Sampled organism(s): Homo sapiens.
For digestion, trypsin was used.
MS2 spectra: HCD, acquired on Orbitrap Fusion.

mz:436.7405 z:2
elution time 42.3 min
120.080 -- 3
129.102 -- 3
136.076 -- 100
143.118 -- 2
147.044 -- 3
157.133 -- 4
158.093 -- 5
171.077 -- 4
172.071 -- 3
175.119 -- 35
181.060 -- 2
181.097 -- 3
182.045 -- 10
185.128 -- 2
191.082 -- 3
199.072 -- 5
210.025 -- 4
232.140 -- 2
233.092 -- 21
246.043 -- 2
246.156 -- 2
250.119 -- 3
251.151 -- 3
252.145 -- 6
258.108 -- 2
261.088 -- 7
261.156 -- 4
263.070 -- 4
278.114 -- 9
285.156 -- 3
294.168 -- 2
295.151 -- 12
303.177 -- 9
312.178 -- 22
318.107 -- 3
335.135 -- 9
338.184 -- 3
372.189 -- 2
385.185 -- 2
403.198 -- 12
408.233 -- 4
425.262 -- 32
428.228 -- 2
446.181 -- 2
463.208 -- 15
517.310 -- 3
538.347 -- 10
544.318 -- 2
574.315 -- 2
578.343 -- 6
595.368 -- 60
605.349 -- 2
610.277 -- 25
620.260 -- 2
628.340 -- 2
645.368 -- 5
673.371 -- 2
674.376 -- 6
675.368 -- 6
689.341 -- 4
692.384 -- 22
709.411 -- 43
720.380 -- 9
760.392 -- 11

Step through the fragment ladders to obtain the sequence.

The precursor, m/z 436.7405 with charge state 2+, has neutral mass 871.466 Da.

The y-ion series, read from the C-terminus, with a start of 19.018 (water plus a proton):
y1 175.119: +156.101 = R
y2 312.178: +137.059 = H
y3 425.262: +113.084 = L/I
y4 538.347: +113.085 = L/I
y5 595.368: +57.021 = G
y6 709.411: +114.043 = N
From the final y ion to the whole peptide (MH+): 163.06 = Y

b series, N-terminal end first, starting from the mass of a proton (1.007):
b2 278.114: +277.107 = maybe N + Y; order not shown
b3 335.135: +57.021 = G

With a calculated mass of 871.466 Da, YNGLIHR is the matched peptide. Caveat: nothing in these steps tells L from I.

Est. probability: 0.99
Fragment ions:
  175.12 y_1
  312.18 y_2
  425.26 y_3
  538.35 y_4
  595.37 y_5
  709.41 y_6
  278.11 b_2
  335.14 b_3
  158.09 y_1-NH3
  294.17 y_2-H2O
  295.15 y_2-NH3
  408.23 y_3-NH3
  578.34 y_5-NH3
  692.38 y_6-NH3
  261.09 b_2-NH3
  318.11 b_3-NH3
  250.12 a_2
  428.23 p-NH3 2+
  172.07 NG internal
  251.15 IH internal
  285.16 NGL internal
  136.08 Y immonium